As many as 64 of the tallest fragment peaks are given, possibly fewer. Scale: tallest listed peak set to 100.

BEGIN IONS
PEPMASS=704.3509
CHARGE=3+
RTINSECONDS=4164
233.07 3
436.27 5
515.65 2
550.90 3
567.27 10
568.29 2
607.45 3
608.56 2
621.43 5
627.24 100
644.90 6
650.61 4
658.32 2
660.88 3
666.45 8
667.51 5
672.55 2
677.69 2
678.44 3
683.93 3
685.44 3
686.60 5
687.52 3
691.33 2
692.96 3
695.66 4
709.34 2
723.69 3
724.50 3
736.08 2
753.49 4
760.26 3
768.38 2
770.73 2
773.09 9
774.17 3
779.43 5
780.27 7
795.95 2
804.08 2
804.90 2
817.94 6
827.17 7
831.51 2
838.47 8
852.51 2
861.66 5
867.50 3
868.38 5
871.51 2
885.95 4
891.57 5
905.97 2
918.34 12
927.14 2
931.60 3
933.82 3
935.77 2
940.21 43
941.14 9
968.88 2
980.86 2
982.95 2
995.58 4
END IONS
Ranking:
1) MTPEFINRLDDIVMFNR: 99%
PTMs: none
Molecular formula: C93H147N25O27S2
Theoretical neutral mass: 2110.0340 Da
Precursor error: -1.5 ppm
Matched intensity: 53%
Protein's organism: Trypanosoma brucei
Observed mass: 2110.031 Da
Order not fixed by the main ion series: M1-T2, E4-F5, I6-D11, F15-R17
Identified fragments: 233.07 b2; 436.27 y3; 567.27 y4; 568.29 y4 iso1; 627.24 y15 3+; 666.45 y5; 753.49 y12 2+; 773.09 b13 2+; 779.43 y6; 838.47 b14 2+; 891.57 y14 2+; 940.21 y15 2+

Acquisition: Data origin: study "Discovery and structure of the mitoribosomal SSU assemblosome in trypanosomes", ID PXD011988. Origin (species): Trypanosoma brucei brucei TREU927. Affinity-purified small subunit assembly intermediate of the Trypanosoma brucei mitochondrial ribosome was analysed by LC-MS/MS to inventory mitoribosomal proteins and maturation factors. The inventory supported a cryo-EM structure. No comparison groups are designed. Sample details: strain: TREU927; material: affinity-purified mitoribosomal small subunit assembly intermediate. Peptides were produced with trypsin as the protease. Spectrometer: LTQ Orbitrap Elite. Low-resolution MS/MS; allow 0.5 m/z on fragment masses.